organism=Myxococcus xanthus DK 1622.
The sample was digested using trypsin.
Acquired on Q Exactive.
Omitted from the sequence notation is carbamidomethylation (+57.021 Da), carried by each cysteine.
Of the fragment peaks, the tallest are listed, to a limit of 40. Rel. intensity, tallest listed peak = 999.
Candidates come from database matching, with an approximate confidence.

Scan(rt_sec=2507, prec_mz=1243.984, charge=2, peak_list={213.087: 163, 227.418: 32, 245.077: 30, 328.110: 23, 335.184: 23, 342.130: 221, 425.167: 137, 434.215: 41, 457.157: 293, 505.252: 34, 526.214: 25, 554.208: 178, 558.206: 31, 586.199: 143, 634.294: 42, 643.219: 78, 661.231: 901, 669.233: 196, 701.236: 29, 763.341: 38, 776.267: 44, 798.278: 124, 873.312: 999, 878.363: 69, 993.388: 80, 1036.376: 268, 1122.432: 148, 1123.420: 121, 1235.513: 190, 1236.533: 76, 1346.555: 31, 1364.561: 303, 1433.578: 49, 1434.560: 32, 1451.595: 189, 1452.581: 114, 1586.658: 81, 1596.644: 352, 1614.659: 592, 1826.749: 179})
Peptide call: GPAHAAEEDDELESYPDPDEDEG
Certainty: almost certain, 99%
Chemical formula: C102H143N25O48
Calculated monoisotopic mass: 2485.9517 Da
Bonds covered: 12 of 22
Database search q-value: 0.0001
Source protein: HTH OST-type domain-containing protein (MXAN_0030, Q1DGB0)
Species: Myxococcus xanthus
Residues whose order the peaks leave open: G1-A5, P16-D17, P18-G23
Annotated peaks: 213.09 [PD internal], 245.08 [ED internal], 342.13 [PDE internal], 425.17 [PDPD internal], 434.22 [b5], 457.16 [DPDE internal], 505.25 [b6], 554.21 [PDPDE internal], 586.20 [PDEDE internal], 634.29 [b7], 643.22 [y6-H2O], 661.23 [y6], 669.23 [PDPDED internal], 763.34 [b8], 873.31 [y8], 878.36 [b9], 993.39 [b10], 1036.38 [y9], 1122.43 [b11], 1235.51 [b12], 1346.56 [b13-H2O], 1364.56 [b13], 1433.58 [b14-H2O], 1451.60 [b14], 1586.66 [a15], 1596.64 [b15-H2O], 1614.66 [b15], 1826.75 [b17]